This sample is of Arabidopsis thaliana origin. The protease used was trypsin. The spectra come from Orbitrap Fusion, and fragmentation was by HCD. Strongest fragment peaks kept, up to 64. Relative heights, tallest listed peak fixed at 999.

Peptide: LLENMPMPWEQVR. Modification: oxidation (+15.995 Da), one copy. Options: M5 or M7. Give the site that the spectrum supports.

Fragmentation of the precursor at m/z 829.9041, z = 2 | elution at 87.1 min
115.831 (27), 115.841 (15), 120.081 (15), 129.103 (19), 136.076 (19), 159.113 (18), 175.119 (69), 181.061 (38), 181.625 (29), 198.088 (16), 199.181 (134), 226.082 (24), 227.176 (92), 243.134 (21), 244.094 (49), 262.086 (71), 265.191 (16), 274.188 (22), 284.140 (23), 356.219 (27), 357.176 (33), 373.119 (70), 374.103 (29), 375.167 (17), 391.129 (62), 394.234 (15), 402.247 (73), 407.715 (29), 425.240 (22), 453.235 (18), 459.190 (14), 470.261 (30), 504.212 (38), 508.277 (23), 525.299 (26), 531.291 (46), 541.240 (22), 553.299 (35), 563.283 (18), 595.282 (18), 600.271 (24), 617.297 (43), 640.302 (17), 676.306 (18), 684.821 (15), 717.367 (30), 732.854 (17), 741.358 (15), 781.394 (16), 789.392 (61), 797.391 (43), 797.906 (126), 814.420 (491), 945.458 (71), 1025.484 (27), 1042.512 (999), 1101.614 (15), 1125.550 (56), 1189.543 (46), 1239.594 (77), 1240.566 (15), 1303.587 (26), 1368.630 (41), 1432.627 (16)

M5 is the site: LLENM[Oxidation]PMPWEQVR. A fit to b(5) at 617.297, y(7) at 945.458 and y(8) at 1042.512 is obtained with M5 and not with M7.

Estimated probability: 0.99
Labelled peaks: y(1) at 175.119, y(2) at 274.188, y(3) at 402.247, y(4) at 531.291, y(5) at 717.367, y(6) at 814.420, y(6) 2+ at 407.715, y(7) at 945.458, y(8) at 1042.512, y(9) at 1189.543, y(9) 2+ at 595.282, y(10) at 1303.587, y(11) at 1432.627, b(2) at 227.176, b(3) at 356.219, b(4) at 470.261, b(5) at 617.297, y(6)-NH3 at 797.391, y(8)-NH3 at 1025.484, y(9)-CH4SO at 1125.550, y(9)-CH4SO 2+ at 563.283, y(10)-CH4SO at 1239.594, y(11)-CH4SO at 1368.630, b(4)-NH3 at 453.235, b(5)-CH4SO at 553.299, b(5)-NH3 at 600.271, b(7)-CH4SO at 781.394, a(2) at 199.181, precursor-CH4SO 2+ at 797.906, internal EN-H2O at 226.082, internal LE at 243.134, internal EN at 244.094, internal NM[Oxidation] at 262.086, internal PW at 284.140, internal LEN at 357.176, internal ENM[Oxidation]-H2O at 373.119, internal ENM[Oxidation] at 391.129, internal LENM[Oxidation] at 504.212, internal PWEQ at 541.240